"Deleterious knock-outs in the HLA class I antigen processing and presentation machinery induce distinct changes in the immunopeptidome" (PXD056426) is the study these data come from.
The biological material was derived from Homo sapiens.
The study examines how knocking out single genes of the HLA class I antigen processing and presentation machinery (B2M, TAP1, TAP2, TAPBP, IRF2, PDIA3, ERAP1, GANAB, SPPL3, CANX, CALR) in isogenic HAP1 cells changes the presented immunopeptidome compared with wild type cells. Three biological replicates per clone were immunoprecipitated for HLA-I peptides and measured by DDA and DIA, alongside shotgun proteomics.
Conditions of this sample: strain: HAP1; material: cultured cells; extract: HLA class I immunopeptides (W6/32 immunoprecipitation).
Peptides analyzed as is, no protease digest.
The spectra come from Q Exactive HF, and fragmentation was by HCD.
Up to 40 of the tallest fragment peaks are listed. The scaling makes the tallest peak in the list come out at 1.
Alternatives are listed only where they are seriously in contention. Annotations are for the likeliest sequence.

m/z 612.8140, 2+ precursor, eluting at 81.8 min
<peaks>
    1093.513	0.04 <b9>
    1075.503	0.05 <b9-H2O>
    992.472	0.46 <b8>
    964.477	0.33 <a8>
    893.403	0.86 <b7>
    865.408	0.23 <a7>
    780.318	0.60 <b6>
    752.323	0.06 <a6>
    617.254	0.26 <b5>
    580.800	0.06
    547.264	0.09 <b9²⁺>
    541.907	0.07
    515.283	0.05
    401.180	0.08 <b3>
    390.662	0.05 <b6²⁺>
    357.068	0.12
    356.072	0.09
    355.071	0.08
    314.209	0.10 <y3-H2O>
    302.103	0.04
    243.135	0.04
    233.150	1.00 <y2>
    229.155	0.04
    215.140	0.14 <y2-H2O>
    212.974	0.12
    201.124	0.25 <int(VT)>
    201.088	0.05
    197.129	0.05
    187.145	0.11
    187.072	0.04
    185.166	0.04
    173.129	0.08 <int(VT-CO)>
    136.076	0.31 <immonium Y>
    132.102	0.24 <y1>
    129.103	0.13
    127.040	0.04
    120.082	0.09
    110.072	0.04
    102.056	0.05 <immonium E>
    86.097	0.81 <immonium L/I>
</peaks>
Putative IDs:
1. REDSEYLVTL - 0.99
Mods: none
Molecular formula: C53H85N13O20
Theoretical neutral mass: 1223.6034 Da
Intensity explained: 82%
Cleavages seen: 6 of 9
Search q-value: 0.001
Protein: Microtubule cross-linking factor 1 (MTCL1, Q9Y4B5)
Order not shown by the fragments: R1-D3, S4-E5